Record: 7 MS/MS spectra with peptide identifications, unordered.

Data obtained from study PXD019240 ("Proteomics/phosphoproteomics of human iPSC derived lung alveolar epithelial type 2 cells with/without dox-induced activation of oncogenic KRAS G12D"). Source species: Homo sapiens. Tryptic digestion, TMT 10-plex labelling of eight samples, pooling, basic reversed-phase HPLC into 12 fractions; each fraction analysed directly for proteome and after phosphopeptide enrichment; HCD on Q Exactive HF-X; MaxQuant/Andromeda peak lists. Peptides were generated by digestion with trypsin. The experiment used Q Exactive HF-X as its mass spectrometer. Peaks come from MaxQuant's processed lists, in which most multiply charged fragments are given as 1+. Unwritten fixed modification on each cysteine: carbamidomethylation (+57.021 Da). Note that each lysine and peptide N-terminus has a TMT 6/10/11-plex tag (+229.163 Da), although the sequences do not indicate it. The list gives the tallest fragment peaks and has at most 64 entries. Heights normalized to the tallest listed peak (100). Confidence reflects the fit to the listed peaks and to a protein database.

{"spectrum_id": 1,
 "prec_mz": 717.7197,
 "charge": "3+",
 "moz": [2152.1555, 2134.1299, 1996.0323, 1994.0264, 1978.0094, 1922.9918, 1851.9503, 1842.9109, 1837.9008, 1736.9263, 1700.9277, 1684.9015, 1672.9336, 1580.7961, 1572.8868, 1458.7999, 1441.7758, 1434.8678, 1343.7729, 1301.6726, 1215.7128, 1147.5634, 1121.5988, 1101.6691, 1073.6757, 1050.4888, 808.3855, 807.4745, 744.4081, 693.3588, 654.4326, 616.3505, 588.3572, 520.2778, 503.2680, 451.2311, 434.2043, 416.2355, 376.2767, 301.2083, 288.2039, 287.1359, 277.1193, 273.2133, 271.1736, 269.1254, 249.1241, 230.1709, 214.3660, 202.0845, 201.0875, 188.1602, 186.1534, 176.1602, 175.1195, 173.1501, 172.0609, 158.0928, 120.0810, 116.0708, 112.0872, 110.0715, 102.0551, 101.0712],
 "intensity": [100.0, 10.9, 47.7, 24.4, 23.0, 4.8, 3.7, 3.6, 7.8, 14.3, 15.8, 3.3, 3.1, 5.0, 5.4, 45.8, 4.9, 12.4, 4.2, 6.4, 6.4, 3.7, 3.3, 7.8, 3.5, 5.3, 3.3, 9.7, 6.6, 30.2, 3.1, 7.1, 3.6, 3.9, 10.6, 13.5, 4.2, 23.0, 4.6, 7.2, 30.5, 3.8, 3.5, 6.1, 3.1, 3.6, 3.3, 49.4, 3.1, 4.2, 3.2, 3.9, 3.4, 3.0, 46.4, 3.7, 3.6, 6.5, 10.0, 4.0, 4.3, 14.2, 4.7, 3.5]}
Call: ADSLQKNQDLEFER
Conf.: confident
Not ruled out: none
Formula: C87[13C]8H153N23[15N]2O31
Intensity explained: 47%
Organism: Homo sapiens
Measured neutral mass: 2150.137 Da
Fragment annotation: 175.1195 y(1), 451.2311 y(3), 693.3588 y(5), 808.3855 y(6), 1050.4888 y(8), 301.2083 b(1), 416.2355 b(2), 503.2680 b(3), 616.3505 b(4), 744.4081 b(5), 1101.6691 b(6), 1215.7128 b(7), 1343.7729 b(8), 1458.7999 b(9), 1700.9277 b(11), 158.0928 y(1)-NH3, 287.1359 y(2)-NH3, 434.2043 y(3)-NH3, 1441.7758 b(9)-NH3, 273.2133 a(1), 588.3572 a(4), 1073.6757 a(6), 1672.9336 a(11), 101.0712 Imm-Q, 102.0551 Imm-E, 112.0872 Imm-R-NH3, 120.0810 Imm-F, 230.1709 cleaved tag

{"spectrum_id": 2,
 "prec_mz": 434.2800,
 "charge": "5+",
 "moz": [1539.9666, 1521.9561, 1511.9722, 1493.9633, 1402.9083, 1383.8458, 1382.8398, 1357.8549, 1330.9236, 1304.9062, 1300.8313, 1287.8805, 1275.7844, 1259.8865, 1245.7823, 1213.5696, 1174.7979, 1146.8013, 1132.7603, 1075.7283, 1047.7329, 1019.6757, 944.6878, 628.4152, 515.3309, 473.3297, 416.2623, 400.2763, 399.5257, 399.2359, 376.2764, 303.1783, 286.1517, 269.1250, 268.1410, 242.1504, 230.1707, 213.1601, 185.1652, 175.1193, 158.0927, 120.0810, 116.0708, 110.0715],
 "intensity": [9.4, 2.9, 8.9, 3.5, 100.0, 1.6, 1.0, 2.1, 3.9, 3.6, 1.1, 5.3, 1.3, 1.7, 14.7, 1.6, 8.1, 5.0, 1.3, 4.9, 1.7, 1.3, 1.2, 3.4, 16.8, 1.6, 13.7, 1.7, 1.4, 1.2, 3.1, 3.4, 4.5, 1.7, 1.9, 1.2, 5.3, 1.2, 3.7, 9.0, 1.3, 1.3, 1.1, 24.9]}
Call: KKMVLDHLVIQR
Conf.: confident
Not ruled out: none
Formula: C90[13C]12H178N23[15N]3O22S
Intensity explained: 82%
Measured neutral mass: 2166.364 Da
Fragment annotation: 175.1193 y(1), 303.1783 y(2), 416.2623 y(3), 515.3309 y(4), 628.4152 y(5), 944.6878 b(2), 1075.7283 b(3), 1174.7979 b(4), 1287.8805 b(5), 1402.9083 b(6), 1539.9666 b(7), 158.0927 y(1)-NH3, 286.1517 y(2)-NH3, 399.2359 y(3)-NH3, 1521.9561 b(7)-H2O, 1047.7329 a(3), 1146.8013 a(4), 1259.8865 a(5), 1511.9722 a(7), 185.1652 internal-VL-CO, 213.1601 internal-VL, 242.1504 internal-IQ, 110.0715 Imm-H, 230.1707 cleaved tag

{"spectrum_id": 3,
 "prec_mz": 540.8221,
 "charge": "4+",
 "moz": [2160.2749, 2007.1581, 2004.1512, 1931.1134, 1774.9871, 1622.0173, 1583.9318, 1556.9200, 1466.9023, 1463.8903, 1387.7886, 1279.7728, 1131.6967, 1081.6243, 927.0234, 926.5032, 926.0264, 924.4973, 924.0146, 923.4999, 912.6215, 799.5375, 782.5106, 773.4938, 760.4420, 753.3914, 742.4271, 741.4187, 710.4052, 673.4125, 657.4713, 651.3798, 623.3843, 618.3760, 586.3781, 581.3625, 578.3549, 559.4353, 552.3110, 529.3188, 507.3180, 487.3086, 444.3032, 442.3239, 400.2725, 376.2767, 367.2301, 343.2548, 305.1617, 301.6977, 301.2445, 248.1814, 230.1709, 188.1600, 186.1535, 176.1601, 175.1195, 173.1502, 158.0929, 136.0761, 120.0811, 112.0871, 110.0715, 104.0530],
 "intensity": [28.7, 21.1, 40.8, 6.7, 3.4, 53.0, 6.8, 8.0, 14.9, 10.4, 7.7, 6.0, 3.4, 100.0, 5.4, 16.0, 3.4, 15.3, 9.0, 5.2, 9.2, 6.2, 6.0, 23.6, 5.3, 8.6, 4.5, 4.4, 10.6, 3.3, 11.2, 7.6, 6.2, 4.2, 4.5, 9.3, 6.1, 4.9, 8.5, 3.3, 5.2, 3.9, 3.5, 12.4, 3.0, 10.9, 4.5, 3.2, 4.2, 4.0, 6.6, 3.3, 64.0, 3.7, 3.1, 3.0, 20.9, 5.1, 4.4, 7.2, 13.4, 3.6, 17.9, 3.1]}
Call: KADTGKMYAMK
Conf.: fairly confident
Not ruled out: none
Formula: C85[13C]16H170N18[15N]4O24S2
Intensity explained: 23%
Measured neutral mass: 2159.259 Da
Fragment annotation: 376.2767 y(1), 507.3180 y(2), 578.3549 y(3), 741.4187 y(4), 1387.7886 y(8), 773.4938 b(3), 559.4353 a(1), 2160.2749 precursor, 104.0530 Imm-M, 136.0761 Imm-Y, 230.1709 cleaved tag

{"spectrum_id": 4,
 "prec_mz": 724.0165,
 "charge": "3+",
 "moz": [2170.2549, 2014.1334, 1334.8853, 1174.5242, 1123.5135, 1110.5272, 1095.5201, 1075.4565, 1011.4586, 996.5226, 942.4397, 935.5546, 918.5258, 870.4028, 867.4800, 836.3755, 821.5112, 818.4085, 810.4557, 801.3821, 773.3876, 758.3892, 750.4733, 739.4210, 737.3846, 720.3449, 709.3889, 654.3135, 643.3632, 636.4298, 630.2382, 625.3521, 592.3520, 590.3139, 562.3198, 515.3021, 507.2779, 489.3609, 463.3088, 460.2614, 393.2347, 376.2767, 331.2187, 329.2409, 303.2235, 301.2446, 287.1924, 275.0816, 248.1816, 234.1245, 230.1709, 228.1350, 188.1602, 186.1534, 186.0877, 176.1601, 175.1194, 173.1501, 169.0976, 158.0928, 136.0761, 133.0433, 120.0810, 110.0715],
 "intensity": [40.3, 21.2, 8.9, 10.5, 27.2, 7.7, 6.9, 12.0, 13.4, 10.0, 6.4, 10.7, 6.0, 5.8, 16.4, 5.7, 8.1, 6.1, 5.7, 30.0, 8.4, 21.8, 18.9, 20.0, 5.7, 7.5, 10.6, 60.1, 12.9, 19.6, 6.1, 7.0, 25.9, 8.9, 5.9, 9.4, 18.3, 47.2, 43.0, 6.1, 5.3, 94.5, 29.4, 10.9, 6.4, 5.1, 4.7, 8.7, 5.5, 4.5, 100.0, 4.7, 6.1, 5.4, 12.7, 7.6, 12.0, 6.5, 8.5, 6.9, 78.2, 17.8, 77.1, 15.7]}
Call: YGGM(ox)FCNVEGAFESK
Conf.: confident
Not ruled out: none
Formula: C90[13C]8H146N20[15N]2O29S2
Intensity explained: 59%
Organism: Homo sapiens
Measured neutral mass: 2169.028 Da
Fragment annotation: 376.2767 y(1), 463.3088 y(2), 592.3520 y(3), 739.4210 y(4), 810.4557 y(5), 867.4800 y(6), 996.5226 y(7), 393.2347 b(1), 507.2779 b(3), 654.3135 b(4), 801.3821 b(5), 1075.4565 b(7), 1174.5242 b(8), 590.3139 b(4)-CH4SO, 737.3846 b(5)-CH4SO, 1011.4586 b(7)-CH4SO, 1110.5272 b(8)-CH4SO, 773.3876 a(5), 275.0816 internal-CN, 120.0810 Imm-F, 133.0433 Imm-C(cam), 136.0761 Imm-Y, 230.1709 cleaved tag

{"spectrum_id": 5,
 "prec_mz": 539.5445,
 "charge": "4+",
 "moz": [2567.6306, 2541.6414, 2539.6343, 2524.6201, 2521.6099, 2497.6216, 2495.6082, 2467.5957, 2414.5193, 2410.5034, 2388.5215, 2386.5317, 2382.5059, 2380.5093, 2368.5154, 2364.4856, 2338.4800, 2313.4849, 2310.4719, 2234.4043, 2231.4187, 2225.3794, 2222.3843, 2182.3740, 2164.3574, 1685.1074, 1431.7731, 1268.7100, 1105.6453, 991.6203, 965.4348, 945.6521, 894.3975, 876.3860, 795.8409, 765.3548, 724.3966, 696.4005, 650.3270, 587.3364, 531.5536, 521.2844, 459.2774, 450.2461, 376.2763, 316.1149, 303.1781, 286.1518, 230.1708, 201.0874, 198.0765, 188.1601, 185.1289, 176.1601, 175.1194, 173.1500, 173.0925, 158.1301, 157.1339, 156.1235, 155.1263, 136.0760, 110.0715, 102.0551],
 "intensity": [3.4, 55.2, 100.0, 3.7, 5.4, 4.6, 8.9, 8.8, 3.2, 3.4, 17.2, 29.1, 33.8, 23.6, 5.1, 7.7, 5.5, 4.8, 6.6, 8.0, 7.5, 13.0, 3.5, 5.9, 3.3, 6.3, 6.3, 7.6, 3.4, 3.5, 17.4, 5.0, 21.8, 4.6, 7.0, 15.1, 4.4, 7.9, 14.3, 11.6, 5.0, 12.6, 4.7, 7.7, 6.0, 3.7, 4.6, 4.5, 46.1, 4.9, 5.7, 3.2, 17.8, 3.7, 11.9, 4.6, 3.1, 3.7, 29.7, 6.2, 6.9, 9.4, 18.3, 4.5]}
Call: TQQHYYDKCPK
Conf.: fairly confident
Not ruled out: none
Formula: C88[13C]12H154N21[15N]3O26S
Intensity explained: 17%
Organism: Homo sapiens
Measured neutral mass: 2154.149 Da
Fragment annotation: 376.2763 y(1), 1105.6453 y(5), 1268.7100 y(6), 1431.7731 y(7), 459.2774 b(2), 587.3364 b(3), 724.3966 b(4), 696.4005 a(4), 110.0715 Imm-H, 136.0760 Imm-Y, 230.1708 cleaved tag

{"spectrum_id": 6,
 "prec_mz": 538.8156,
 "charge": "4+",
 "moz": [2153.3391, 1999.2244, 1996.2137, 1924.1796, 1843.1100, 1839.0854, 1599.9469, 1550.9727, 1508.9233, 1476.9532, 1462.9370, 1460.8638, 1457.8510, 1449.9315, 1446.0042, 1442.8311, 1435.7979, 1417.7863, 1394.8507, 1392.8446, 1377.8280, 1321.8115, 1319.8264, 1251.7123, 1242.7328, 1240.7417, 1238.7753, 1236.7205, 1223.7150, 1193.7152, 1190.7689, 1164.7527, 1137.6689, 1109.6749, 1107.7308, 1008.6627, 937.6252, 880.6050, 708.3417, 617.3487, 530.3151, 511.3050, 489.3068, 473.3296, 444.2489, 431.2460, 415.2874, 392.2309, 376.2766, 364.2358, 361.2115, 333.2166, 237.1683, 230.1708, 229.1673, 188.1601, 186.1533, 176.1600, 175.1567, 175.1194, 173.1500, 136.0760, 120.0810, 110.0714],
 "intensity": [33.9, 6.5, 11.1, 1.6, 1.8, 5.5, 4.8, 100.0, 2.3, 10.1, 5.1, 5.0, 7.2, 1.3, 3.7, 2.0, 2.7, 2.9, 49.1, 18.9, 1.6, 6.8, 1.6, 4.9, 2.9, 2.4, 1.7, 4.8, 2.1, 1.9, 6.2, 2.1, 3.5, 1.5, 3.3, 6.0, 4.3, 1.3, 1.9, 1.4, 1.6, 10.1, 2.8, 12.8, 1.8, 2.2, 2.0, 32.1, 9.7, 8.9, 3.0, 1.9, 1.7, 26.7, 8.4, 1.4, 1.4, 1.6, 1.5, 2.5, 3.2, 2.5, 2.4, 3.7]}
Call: SNVSYKNPSLMPK
Conf.: fairly confident
Not ruled out: none
Formula: C88[13C]12H165N20[15N]3O26S
Intensity explained: 16%
Organism: Homo sapiens
Measured neutral mass: 2151.233 Da
Fragment annotation: 376.2766 y(1), 473.3296 y(2), 237.1683 y(2) 2+, 431.2460 b(2), 530.3151 b(3), 617.3487 b(4), 1137.6689 b(6), 1251.7123 b(7), 1435.7979 b(9), 1417.7863 b(9)-H2O, 1109.6749 a(6), 1223.7150 a(7), 136.0760 Imm-Y, 230.1708 cleaved tag

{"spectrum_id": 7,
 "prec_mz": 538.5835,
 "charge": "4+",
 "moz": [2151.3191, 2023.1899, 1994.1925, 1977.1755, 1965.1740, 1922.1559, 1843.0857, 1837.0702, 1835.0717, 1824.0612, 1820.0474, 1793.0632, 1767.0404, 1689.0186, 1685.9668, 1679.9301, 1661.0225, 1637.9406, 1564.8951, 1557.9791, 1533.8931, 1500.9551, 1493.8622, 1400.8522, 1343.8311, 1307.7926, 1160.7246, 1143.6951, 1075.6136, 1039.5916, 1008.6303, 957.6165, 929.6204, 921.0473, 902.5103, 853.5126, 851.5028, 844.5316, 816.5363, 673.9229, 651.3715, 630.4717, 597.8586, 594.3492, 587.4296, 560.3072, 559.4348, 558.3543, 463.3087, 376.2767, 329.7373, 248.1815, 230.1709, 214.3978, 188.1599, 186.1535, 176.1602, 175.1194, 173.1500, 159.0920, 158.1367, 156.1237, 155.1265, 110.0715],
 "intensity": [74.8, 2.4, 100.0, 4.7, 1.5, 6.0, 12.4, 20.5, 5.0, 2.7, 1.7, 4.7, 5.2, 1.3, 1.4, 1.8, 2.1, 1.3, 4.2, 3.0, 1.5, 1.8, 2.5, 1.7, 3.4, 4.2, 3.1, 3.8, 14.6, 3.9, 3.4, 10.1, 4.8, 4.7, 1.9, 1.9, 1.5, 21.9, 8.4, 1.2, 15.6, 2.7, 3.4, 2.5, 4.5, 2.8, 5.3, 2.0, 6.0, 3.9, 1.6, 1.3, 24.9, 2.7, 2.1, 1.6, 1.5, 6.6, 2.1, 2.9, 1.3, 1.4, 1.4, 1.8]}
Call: KAGEIWKGMSK
Conf.: confident
Not ruled out: none
Formula: C87[13C]16H171N19[15N]4O23S
Intensity explained: 48%
Organism: Homo sapiens
Measured neutral mass: 2150.305 Da
Fragment annotation: 376.2767 y(1), 463.3087 y(2), 594.3492 y(3), 651.3715 y(4), 1008.6303 y(5), 597.8586 y(6) 2+, 1307.7926 y(7), 1493.8622 y(9), 1564.8951 y(10), 587.4296 b(1), 329.7373 b(2) 2+, 844.5316 b(4), 957.6165 b(5), 1143.6951 b(6), 1500.9551 b(7), 1557.9791 b(8), 1689.0186 b(9), 559.4348 a(1), 630.4717 a(2), 816.5363 a(4), 929.6204 a(5), 1661.0225 a(9), 2151.3191 precursor, 159.0920 Imm-W, 230.1709 cleaved tag